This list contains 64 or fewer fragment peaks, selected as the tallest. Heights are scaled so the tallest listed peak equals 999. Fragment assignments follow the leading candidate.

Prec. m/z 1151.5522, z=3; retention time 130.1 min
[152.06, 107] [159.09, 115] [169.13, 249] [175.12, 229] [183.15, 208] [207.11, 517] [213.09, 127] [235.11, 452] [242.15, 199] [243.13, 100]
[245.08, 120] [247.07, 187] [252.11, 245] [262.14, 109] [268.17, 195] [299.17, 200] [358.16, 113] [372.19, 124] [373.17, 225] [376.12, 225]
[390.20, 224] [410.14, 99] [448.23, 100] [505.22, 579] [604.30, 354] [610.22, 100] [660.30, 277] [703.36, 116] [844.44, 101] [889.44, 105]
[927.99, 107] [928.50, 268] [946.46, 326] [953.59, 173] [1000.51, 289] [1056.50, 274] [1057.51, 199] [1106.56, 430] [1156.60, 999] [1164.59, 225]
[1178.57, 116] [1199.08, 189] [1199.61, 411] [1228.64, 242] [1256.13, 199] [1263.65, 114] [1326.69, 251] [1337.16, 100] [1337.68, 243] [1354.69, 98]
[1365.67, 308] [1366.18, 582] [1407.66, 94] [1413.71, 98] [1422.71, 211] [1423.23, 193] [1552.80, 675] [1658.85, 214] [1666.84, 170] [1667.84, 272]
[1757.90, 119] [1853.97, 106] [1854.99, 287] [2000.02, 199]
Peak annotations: {"y2 +DK": 262.14, "y3 +Q": 390.20, "y4 +D": 505.22, "y5 +V": 604.30, "y6 +V": 703.36, "y7 +W": 889.44, "y8 +G": 946.46, "y10 +PL": 1156.60, "y12 +GL": 1326.69, "y14 +PE": 1552.80, "y15 +N": 1666.84, "y18 +PVH": 2000.02, "y18++": 1000.51, "y20++ +PD": 1106.56, "y22++ +AN": 1199.08, "y24++ +YI": 1337.16, "y25++ +G": 1365.67, "b2 +AY": 235.11, "b5 +MDE": 610.22, "y3-H2O": 372.19, "y3-NH3": 373.17, "y26-NH3++": 1413.71, "a2": 207.11, "int PD": 213.09, "int EL": 243.13, "int DE": 245.08, "int MD": 247.07, "int HN": 252.11, "int GLP": 268.17, "int IAN": 299.17, "int DEL": 358.16, "int MDE": 376.12, "int YMD": 410.14, "int PVHN": 448.23, "int PDPVHN": 660.30, "Imm-W": 159.09, "y25++ iso1": 1366.18, "y15 iso1": 1667.84}
Peptide call: AYMDELGYIANPDPVHNPEGLPLGWVVDQDK [firm, 99%]
Mods: none; Chemical formula: C156H230N38O49S; Theoretical neutral mass: 3451.6395 Da; Mass error: -1.4 ppm; Intensity explained: 66%; From protein: Cytochrome c domain-containing protein (SPOA0039, Q5LLJ8); Residues: 85-115; Taxon: Ruegeria pomeroyi; Neutral mass: 3451.635 Da; Residues whose order the peaks leave open: A1-Y2, M3-E5, Y8-I9, A10-N11, P12-D13, P14-H16, P18-E19, G20-L21, P22-L23, D30-K31

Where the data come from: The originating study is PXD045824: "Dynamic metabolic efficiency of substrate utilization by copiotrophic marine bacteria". The study's record names Alteromonas macleodii and Ruegeria pomeroyi DSS-3. The sample: strain: DSS-3; material: cells; medium: glucose + acetate. Protease used: trypsin. Spectrometer: Orbitrap Fusion.